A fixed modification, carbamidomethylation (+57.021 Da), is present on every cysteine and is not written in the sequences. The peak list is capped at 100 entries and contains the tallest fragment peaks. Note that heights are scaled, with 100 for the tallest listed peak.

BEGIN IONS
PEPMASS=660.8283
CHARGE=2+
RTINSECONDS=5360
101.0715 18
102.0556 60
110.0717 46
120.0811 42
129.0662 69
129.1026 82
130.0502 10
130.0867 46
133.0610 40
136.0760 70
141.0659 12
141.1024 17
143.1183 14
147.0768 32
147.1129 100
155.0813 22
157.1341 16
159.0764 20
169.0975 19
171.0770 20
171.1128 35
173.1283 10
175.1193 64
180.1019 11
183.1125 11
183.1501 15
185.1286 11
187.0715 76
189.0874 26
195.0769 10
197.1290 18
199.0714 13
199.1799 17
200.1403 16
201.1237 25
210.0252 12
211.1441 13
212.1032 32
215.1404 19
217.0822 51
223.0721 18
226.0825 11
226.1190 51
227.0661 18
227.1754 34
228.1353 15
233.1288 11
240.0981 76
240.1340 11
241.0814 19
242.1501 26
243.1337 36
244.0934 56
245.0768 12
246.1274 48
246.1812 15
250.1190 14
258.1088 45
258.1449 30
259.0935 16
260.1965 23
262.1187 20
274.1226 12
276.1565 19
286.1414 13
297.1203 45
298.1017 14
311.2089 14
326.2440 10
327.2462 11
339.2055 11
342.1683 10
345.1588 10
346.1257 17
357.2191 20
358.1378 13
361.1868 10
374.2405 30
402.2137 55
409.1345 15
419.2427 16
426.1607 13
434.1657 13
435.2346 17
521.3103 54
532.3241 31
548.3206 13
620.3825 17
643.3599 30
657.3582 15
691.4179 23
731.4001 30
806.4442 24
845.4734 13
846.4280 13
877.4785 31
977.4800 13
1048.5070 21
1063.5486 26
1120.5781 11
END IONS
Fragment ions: 147.1129 [y1+]; 129.1026 [y1-H2O+]; 240.0981 [b2-H2O+]; 102.0556 [a1+]; 521.3103 [y4+]; 130.0867 [y1-NH3+]; 297.1203 [b3-H2O+]; 258.1088 [b2+]; 120.0811 [immonium F]; 877.4785 [y8+]; 374.2405 [y3+]; 1063.5486 [y10+]; 806.4442 [y7+]; 691.4179 [y6+]; 260.1965 [y2+]; 357.2191 [y3-NH3+]; 241.0814 [b2-NH3+]; 101.0715 [immonium Q]; 620.3825 [y5+]; 298.1017 [b3-NH3+]; 286.1414 [internal-DAV]; 426.1607 [b4-H2O+]; 361.1868 [internal-VFN]
Proposed peptides:
1) EQGEADAVFNIK (confidence 99%)
Monoisotopic mass: 1319.6357 Da
Error: +4.8 ppm
Bonds covered: 9 of 11
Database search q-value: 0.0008
Protein: Cell division cycle 5-like protein (cdc-5l, G5EFC4)
Protein positions: 272-283
Protein's organism: Caenorhabditis elegans
Residues the ladder does not order: E1-Q2, G3-E4

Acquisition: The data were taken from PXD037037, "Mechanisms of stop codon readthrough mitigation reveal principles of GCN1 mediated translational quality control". Species in the dataset: Caenorhabditis elegans and Homo sapiens. The proteins were cleaved with trypsin. Run on Q Exactive HF, fragmented with HCD.